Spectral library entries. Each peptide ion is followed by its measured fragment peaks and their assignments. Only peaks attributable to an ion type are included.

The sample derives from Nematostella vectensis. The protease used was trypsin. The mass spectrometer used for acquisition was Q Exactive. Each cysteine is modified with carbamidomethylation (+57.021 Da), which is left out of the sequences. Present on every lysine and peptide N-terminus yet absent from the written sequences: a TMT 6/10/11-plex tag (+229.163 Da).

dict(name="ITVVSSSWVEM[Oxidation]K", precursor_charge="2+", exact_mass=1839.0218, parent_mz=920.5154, mz=[230.17, 315.26, 343.25, 376.27, 444.30, 459.31, 515.37, 543.37, 588.35, 642.43, 687.42, 729.47, 873.50, 885.51, 903.53, 960.53, 1047.56, 1071.59, 1089.60, 1134.60, 1188.67, 1233.66, 1332.73, 1433.78], int=[100, 20, 38, 25, 29, 22, 9, 28, 17, 27, 9, 10, 7, 6, 8, 8, 7, 7, 7, 21, 8, 17, 8, 17], annotation=["tag ion", "a(1)", "b(1)", "y(1)", "b(2)", "y(2)-CH4SO", "a(3)", "b(3)", "y(3)-CH4SO", "b(4)", "y(4)-CH4SO", "b(5)", "y(5)-CH4SO", "b(7)-H2O", "b(7)", "y(6)-CH4SO", "y(7)-CH4SO", "b(8)-H2O", "b(8)", "y(8)-CH4SO", "b(9)", "y(9)-CH4SO", "y(10)-CH4SO", "y(11)-CH4SO"])
How sure: secure

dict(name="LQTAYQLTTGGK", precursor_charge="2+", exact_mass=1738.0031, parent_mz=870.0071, mz=[136.08, 230.17, 315.26, 343.25, 376.27, 433.29, 471.31, 490.32, 544.36, 572.36, 591.36, 643.39, 692.41, 805.49, 806.46, 933.55, 934.51, 1047.60, 1096.62, 1148.65, 1167.65, 1268.70, 1396.76], int=[9, 100, 19, 40, 21, 12, 35, 25, 7, 27, 24, 32, 32, 25, 24, 16, 34, 16, 25, 8, 14, 17, 14], annotation=["Y immonium", "tag ion", "a(1)", "b(1)", "y(1)", "y(2)", "b(2)", "y(3)", "a(3)", "b(3)", "y(4)", "b(4)", "y(5)", "y(6)", "b(5)", "y(7)", "b(6)", "b(7)", "y(8)", "b(8)", "y(9)", "y(10)", "y(11)"])
How sure: secure